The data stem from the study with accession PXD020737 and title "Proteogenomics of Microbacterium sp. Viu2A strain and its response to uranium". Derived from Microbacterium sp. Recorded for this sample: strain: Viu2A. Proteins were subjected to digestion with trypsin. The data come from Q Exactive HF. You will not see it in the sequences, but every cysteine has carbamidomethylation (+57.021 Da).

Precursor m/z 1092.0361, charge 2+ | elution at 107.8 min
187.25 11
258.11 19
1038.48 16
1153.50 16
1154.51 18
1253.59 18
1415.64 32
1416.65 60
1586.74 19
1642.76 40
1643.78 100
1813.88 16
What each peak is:
1038.48	y10
1153.50	y11 +D
1415.64	y13 +YV
1642.76	y16 +GGI
258.11	b3 +AGE
1154.51	y11 M+1
Plausible peptides:
1) AGELGLGGIYVDEEFGGSGLSR [tentative, 60%]
2) something unlisted [tentative, 40%]